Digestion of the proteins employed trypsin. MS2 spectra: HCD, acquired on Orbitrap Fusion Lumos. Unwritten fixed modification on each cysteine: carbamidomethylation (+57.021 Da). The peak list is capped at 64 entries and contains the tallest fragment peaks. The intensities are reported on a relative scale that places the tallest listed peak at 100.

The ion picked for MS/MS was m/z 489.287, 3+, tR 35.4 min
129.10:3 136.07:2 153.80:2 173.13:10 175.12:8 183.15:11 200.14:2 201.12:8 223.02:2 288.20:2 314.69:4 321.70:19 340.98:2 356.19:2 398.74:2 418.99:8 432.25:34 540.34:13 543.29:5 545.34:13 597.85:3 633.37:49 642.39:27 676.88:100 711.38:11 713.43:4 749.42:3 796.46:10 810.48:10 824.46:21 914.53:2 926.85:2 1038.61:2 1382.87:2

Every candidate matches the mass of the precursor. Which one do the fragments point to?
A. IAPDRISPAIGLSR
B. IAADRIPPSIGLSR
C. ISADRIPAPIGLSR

Option C, ISADRIPAPIGLSR.

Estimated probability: 0.99
Fragment matches: a(2) 173.13 | y(1) 175.12 | b(2) 201.12 | y(6)++ 321.70 | y(4) 432.25 | y(10)++ 540.34 | b(5) 543.29 | y(5) 545.34 | y(11)++ 597.85 | y(12)++ 633.37 | y(6) 642.39 | y(13)++ 676.88 | y(7) 713.43 | a(8) 796.46 | y(8) 810.48 | b(8) 824.46